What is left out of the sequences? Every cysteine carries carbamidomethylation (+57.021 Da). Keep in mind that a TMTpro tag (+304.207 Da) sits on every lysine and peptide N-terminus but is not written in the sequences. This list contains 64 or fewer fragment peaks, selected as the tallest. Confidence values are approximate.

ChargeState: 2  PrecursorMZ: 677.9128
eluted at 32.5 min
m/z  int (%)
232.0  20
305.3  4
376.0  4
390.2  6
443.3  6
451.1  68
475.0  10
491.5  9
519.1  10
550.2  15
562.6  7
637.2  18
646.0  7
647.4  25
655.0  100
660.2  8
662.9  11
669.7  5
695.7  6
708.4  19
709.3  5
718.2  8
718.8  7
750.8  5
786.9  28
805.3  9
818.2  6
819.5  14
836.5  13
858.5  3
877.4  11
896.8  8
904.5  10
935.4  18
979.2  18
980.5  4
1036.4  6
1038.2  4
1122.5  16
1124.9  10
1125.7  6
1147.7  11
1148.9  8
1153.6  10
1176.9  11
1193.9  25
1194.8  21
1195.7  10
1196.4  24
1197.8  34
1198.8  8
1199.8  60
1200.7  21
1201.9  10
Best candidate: ASPSASVK
Confidence: 90%
Alternatives: ASDNLVK (prob. 5%)
More than one sequence is compatible with the scan.
Modifications: only the fixed ones
Monoisotopic mass: 1353.8113 Da
Precursor mass error: -0.2 ppm
Matched intensity: 24%
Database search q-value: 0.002
Measured neutral mass: 1353.811 Da
Stretches of unproven order: S2-S4
Assigned peaks under the best match:
- y1, 451.1
- b4, 647.4
- y4, 708.4
- y3, 637.2
- y7, 979.2
- y2, 550.2
- b7, 904.5
- b6, 805.3
- b5, 718.2
- y4 isotope, 709.3
- b1, 376.0

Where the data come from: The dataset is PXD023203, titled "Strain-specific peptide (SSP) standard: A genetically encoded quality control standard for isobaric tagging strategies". Species: Mus musculus. Sample details: material: liver; mixed channels: liver from 8 mouse strains (129S1/SvImJ, A/J, C57BL/6J, CAST/EiJ, NOD/ShiLtJ, NZO/HlLtJ, PWK/PhJ, WSB/EiJ). The peptides come from proteins digested with trypsin. Measured on Orbitrap Eclipse (CID). Fragment masses are of low resolution, good to about 0.5 m/z.